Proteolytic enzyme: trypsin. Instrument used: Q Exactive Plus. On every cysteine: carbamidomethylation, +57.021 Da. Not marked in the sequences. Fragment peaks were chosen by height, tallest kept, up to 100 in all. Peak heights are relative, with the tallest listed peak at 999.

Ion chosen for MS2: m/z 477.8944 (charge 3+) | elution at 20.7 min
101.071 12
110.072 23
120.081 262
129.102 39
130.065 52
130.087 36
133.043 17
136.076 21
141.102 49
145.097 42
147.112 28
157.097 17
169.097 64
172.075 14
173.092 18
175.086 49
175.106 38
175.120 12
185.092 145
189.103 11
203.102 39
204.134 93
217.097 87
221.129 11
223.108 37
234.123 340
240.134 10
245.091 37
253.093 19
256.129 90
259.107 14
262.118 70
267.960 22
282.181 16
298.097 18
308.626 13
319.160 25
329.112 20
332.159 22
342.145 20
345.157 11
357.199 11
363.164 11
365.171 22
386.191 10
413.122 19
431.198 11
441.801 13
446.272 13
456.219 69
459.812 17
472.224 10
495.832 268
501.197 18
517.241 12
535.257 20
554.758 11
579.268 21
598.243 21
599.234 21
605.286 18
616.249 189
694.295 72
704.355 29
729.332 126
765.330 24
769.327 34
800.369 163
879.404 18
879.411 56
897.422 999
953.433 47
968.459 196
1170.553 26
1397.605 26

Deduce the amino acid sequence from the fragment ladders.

The neutral mass calculated from the precursor m/z 477.8944 and charge 3+ is 1430.661 Da.

The y series goes from the C-terminus, and its starting value is water plus a proton (19.018):
y1 147.112: +128.094 = K
y2 204.134: +57.022 = G
y3 319.160: +115.026 = D
y4 456.219: +137.059 = H
y5 616.249: +160.030 = C(+57.02)
y6 729.332: +113.083 = L/I
y7 800.369: +71.037 = A
y8 897.422: +97.053 = P
y9 968.459: +71.037 = A
y11 1170.553: +202.094 = a gap that fits A + M, or T + T (order open)
From the final y ion to the full peptide (MH+): 261.12 = a gap that fits F + N (order open)

Series: b; read from: N-terminus; start: a proton (1.007):
b2 262.118: +261.111 = a gap that fits F + N (order open)
b3 363.164: +101.046 = T

Across the two ladders, b 363.164 to the complement of y 968.459: 101.05 = T

Together the steps give {261.111}TTAPALCHDGK, with each open stretch written as its mass. I and L are not distinguished.

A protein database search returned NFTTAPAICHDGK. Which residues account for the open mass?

261.111: NF, 261.111 by calculation
Peptide mass: 1430.661 Da (calculated).

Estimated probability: 0.99
Peak annotations: 897.422: y8, 234.123: a2, 120.081: immonium F, 968.459: y9, 616.249: y5, 800.369: y7, 185.092: internal TT-H2O, 729.332: y6, 204.134: y2, 694.295: internal PAICHD, 262.118: b2, 456.219: y4, 169.097: internal AP, 879.411: y8-H2O, 141.102: internal AP-CO, 145.097: internal TA-CO, 203.102: internal TT, 129.102: y1-H2O, 175.106: internal TT-CO, 245.091: b2-NH3, 130.087: y1-NH3, 147.112: y1, 1170.553: y11, 319.160: y3, 110.072: immonium H, 365.171: y6²⁺, 579.268: internal PAICH, 598.243: y5-H2O, 253.093: internal HD, 413.122: internal CHD, 298.097: internal CH, 173.092: internal TA, 133.043: immonium C(cam), 282.181: internal PAI, 308.626: y5²⁺, 517.241: b5-H2O, 363.164: b3, 345.157: b3-H2O, 240.134: internal APA